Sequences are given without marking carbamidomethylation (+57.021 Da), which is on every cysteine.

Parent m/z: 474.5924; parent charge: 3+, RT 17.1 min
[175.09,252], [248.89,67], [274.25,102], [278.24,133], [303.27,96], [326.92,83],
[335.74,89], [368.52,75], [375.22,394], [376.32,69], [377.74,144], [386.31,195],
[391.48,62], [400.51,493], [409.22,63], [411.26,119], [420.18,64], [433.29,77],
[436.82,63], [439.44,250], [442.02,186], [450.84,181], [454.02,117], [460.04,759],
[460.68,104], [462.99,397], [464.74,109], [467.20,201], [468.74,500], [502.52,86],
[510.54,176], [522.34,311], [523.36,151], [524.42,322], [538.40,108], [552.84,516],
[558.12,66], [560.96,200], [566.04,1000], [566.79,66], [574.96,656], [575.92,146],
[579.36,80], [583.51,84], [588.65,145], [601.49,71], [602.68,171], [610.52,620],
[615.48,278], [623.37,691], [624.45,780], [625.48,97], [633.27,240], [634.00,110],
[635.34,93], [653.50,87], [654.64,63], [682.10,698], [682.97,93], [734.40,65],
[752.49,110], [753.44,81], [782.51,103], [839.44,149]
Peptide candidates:
- RRGGGVSETFTVR 99%
Mods: none; Explained intensity: 51%; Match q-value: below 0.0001; Protein match: Large ribosomal subunit protein bL19 (rplS, A6QGE1); Observed mass: 1420.755 Da; Order not fixed by the main ion series: R2-V6
What each peak is: 175.09 is y1, 274.25 is y2, 326.92 is b7-H2O++, 335.74 is b7++, 375.22 is y3, 376.32 is y3 isotope, 400.51 is b8++, 409.22 is b4-H2O, 420.18 is y7++, 450.84 is b9++, 467.20 is b5-NH3, 468.74 is precursor-H2O+++, 522.34 is y4, 524.42 is b10++, 566.04 is b11-H2O++, 574.96 is b11++, 583.51 is b6, 615.48 is b12-H2O++, 623.37 is y5, 624.45 is b12++, 633.27 is y12++, 734.40 is y6-H2O, 752.49 is y6, 839.44 is y7

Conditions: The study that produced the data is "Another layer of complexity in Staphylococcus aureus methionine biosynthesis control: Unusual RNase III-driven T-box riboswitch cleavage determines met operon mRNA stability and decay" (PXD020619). Organism(s): Staphylococcus aureus subsp. aureus str. Newman. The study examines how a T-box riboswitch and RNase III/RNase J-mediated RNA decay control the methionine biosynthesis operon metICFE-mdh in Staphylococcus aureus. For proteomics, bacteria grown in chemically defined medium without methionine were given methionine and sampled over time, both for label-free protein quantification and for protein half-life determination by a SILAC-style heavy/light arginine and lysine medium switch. Recorded for this sample: strain: Newman; material: cells; medium: chemically defined medium without methionine; treatment: methionine addition after methionine deprivation; dose: 10 mM methionine; time: 60 min after methionine addition; method: Orbitrap Elite, label-free. Cleaved with trypsin. Method used for fragmentation: CID. Fragments were measured at unit resolution, so match them within 0.5 m/z.